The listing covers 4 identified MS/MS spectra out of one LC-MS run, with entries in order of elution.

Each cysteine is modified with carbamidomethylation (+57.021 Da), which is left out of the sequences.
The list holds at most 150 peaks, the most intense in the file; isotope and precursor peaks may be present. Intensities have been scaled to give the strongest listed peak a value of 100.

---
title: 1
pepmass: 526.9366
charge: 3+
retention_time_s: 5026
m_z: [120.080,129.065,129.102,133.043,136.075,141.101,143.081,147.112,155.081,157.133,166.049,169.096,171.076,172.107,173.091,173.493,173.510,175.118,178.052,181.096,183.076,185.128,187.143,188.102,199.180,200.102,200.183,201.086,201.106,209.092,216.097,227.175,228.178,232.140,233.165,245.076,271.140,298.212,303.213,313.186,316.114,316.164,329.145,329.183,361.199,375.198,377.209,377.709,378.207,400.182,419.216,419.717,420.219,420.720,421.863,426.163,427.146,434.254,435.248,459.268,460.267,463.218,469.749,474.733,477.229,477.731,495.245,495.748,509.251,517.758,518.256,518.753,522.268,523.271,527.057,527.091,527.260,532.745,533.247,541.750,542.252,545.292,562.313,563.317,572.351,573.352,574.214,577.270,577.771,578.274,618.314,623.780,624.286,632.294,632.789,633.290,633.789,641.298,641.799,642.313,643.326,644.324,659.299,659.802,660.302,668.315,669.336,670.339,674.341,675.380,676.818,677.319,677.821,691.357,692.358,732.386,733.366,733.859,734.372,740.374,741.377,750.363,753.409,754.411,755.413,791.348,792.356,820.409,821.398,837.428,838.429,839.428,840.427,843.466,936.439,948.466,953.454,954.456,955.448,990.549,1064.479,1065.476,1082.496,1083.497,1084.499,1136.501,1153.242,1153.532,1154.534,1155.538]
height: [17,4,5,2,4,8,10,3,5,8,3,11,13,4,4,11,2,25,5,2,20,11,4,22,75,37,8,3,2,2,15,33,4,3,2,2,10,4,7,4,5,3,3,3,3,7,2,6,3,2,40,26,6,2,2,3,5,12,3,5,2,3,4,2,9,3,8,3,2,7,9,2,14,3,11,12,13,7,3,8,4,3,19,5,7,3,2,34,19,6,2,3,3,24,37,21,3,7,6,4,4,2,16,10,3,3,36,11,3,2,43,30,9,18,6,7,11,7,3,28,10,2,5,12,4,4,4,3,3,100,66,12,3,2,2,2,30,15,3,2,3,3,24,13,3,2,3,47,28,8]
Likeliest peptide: LLAQAEDFEQMKR, probability 99%
Fragment matches: y1+ 175.118 | y2+ 303.213 | y3+ 434.254 | y4+ 562.313 | y5+ 691.357 | y7+ 953.454 | y7++ 477.229 | y8+ 1082.496 | y8++ 541.750 | y9+ 1153.532 | y9++ 577.270 | y10++ 641.298 | y11++ 676.818 | y12++ 733.366 | b2+ 227.175 | b3+ 298.212 | y4-NH3+ 545.292 | y6-H2O+ 820.409 | y6-NH3+ 821.398 | y8-H2O+ 1064.479 | y8-H2O++ 532.745 | y9-NH3+ 1136.501 | y10-H2O++ 632.294 | y10-NH3++ 632.789 | a2+ 199.180 | internal LA-CO 157.133 | internal AQ-CO 172.107 | internal AE-CO 173.091 | internal AE-H2O 183.076 | internal LA 185.128 | internal AQ 200.102 | internal AE 201.086 | internal ED 245.076 | internal AQA 271.140 | internal LAQ 313.186 | internal AED 316.114 | internal QAE 329.145 | internal AQAE 400.182 | imm. F 120.080 | a2+ isotope 200.183 | internal AQ isotope 201.106 | b2+ isotope 228.178 | y7++ isotope 477.731 | y8-H2O++ isotope 533.247 | y8++ isotope 542.252 | y4+ isotope 563.317 | y9++ isotope 577.771 | y9++ 2nd isotope 578.274 | y10-NH3++ isotope 633.290 | y10-NH3++ 2nd isotope 633.789 | y10++ isotope 641.799 | y11++ isotope 677.319 | y11++ 2nd isotope 677.821 | y5+ isotope 692.358 | y7+ isotope 954.456 | y8-H2O+ isotope 1065.476 | y8+ isotope 1083.497 | y8+ 2nd isotope 1084.499 | y9+ isotope 1154.534 | y9+ 2nd isotope 1155.538

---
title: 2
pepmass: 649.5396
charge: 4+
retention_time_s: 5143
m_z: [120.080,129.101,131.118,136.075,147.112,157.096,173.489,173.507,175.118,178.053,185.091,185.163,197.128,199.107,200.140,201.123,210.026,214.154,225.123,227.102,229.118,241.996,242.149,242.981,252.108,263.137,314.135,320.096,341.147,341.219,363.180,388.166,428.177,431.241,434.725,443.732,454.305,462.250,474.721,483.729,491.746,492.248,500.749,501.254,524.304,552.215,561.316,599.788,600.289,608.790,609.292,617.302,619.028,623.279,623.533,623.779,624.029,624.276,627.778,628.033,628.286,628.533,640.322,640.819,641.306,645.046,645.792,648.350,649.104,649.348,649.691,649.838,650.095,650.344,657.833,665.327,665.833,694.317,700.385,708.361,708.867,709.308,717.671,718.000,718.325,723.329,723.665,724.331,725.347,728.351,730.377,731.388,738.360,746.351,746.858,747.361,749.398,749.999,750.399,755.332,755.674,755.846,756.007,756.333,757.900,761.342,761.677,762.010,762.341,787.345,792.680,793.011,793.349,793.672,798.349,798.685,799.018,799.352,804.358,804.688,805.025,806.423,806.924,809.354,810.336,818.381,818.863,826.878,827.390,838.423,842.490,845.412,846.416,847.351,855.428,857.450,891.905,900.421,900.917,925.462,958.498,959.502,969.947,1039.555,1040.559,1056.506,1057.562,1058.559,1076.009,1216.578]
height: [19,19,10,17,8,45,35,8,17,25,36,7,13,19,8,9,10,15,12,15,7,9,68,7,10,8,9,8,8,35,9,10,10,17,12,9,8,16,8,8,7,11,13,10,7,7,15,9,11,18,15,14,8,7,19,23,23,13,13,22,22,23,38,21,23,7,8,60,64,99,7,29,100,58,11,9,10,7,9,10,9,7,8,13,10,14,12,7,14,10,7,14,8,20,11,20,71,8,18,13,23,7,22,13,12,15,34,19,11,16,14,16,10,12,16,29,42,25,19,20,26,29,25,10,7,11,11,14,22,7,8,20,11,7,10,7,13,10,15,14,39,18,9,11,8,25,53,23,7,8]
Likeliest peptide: SPENSGSHFCYLTDNHTSVVGMR, probability 99%
Fragment matches: y1+ 175.118 | y3+ 363.180 | y4+ 462.250 | y5+ 561.316 | y7+ 749.398 | y8++ 443.732 | y9++ 500.749 | y11+ 1216.578 | y11++ 608.790 | y12++ 665.327 | y14++ 826.878 | y15++ 900.421 | y18+++ 694.317 | y19+++ 723.329 | y20+++ 761.342 | y21+++ 804.358 | y22++++ 627.778 | b2+ 185.091 | b3+ 314.135 | b4+ 428.177 | b10++ 552.215 | y7-H2O+ 731.388 | y8-H2O++ 434.725 | y9-H2O++ 491.746 | y9-NH3++ 492.248 | y11-H2O++ 599.788 | y13-NH3++ 738.360 | y15-NH3++ 891.905 | a2+ 157.096 | parent-H2O++++ 645.046 | internal PEN 341.147 | imm. F 120.080 | imm. Y 136.075 | y9++ isotope 501.254 | y11-H2O++ isotope 600.289 | y11++ isotope 609.292 | y22++++ isotope 628.033 | y22++++ 2nd isotope 628.286 | y22++++ 3rd isotope 628.533 | y12++ isotope 665.833 | y19+++ isotope 723.665 | y7+ isotope 750.399 | y20+++ isotope 761.677 | y20+++ 2nd isotope 762.010 | y20+++ 3rd isotope 762.341 | y21+++ isotope 804.688 | y21+++ 2nd isotope 805.025 | y15++ isotope 900.917

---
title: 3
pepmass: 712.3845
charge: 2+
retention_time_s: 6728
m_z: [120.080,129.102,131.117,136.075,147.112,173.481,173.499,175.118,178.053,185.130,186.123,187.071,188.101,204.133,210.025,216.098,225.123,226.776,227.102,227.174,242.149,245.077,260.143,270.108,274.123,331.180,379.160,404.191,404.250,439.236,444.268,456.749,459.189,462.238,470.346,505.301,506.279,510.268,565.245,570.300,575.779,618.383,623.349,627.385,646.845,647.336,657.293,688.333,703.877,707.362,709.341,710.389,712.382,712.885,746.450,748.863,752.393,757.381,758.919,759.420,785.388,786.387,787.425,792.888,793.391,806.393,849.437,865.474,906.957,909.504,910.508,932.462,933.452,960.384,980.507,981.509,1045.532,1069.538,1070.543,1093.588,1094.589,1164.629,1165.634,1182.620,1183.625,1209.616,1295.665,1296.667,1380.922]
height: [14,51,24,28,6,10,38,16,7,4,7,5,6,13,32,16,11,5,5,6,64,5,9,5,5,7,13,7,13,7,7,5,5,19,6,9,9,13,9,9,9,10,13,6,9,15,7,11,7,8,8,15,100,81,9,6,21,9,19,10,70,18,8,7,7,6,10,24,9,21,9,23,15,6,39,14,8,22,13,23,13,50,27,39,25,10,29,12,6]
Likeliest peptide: LQLCYQLTTVGK, probability 99%
Fragment matches: y1+ 147.112 | y2+ 204.133 | y4+ 404.250 | y5+ 505.301 | y6+ 618.383 | y7+ 746.450 | y8+ 909.504 | y9+ 1069.538 | y10+ 1182.620 | b2+ 242.149 | b6+ 806.393 | y1-H2O+ 129.102 | y2-H2O+ 186.123 | y10-H2O+ 1164.629 | y11-H2O++ 646.845 | y11-NH3++ 647.336 | b2-NH3+ 225.123 | parent-NH3++ 703.877 | parent++ 712.382 | internal QLCY 565.245 | imm. Y 136.075 | parent++ isotope 712.885 | y8+ isotope 910.508 | y9+ isotope 1070.543 | y10-H2O+ isotope 1165.634 | y10+ isotope 1183.625

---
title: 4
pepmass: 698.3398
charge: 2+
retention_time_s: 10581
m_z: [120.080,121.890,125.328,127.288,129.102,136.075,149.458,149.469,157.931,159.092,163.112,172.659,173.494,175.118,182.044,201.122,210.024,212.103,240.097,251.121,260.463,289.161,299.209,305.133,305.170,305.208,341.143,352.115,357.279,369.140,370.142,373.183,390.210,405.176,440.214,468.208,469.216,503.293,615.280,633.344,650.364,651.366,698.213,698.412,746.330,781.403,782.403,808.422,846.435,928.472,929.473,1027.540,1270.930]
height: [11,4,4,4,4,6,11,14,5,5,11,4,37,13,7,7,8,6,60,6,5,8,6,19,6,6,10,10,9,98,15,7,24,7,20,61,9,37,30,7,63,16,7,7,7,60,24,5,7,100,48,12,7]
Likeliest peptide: (pyro)-QQEVFMFLTNR, probability 99%
Fragment matches: y1+ 175.118 | y2+ 289.161 | y3+ 390.210 | y4+ 503.293 | y5+ 650.364 | y6+ 781.403 | y7+ 928.472 | y8+ 1027.540 | b2+ 240.097 | b3+ 369.140 | b4+ 468.208 | b5+ 615.280 | y3-NH3+ 373.183 | b3-NH3+ 352.115 | a2+ 212.103 | a3+ 341.143 | a4+ 440.214 | imm. F 120.080 | b3+ isotope 370.142 | b4+ isotope 469.216 | y5+ isotope 651.366 | y6+ isotope 782.403 | y7+ isotope 929.473

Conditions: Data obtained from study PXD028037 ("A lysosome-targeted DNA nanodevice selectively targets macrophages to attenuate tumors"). Species of origin: Mus musculus. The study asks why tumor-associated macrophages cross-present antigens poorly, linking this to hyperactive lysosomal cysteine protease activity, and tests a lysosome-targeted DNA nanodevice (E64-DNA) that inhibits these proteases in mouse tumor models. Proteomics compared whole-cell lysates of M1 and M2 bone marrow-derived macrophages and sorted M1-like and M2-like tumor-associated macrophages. Cells lysed in 4% sodium deoxycholate, reduced with DTT, alkylated with iodoacetamide, trypsin digested overnight, SDC removed by TFA precipitation, desalted on Oasis HLB µElution plate; LC-MS/MS on Orbitrap Fusion Lumos. Enzymatic digestion was performed using trypsin. Measured on Orbitrap Fusion Lumos (HCD).